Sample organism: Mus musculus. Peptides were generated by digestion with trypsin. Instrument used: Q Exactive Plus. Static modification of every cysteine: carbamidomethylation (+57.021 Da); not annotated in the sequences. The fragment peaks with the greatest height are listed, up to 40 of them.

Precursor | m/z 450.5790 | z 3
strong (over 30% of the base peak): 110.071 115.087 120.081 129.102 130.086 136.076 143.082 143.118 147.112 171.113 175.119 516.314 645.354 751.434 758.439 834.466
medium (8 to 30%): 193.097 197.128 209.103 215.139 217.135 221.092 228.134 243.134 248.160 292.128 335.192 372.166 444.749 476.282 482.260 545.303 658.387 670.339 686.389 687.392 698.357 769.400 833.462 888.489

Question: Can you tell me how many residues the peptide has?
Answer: 13 amino acid residues.

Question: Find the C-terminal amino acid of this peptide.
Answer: Lysine (K)

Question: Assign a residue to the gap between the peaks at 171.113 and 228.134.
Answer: Spacing 57.021 -> glycine (G), residue mass 57.021.

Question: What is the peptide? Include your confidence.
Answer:
* VAGYAHGLVFSTK [almost certain, 99%]

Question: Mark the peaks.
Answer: 147.112 is y1+, 248.160 is y2+, 335.192 is y3+, 482.260 is y4+, 751.434 is y7+, 888.489 is y8+, 444.749 is y8++, 171.113 is b2+, 228.134 is b3+, 769.400 is b8+, 129.102 is y1-H2O+, 130.086 is y1-NH3+, 143.118 is a2+, 193.097 is internal GY-CO, 209.103 is internal AH, 221.092 is internal GY, 292.128 is internal AGY, 372.166 is internal YAH, 110.071 is imm H, 120.081 is imm F, 136.076 is imm Y

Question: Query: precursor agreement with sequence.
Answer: Calculation gives m/z 450.5786, hence an error of +0.9 ppm.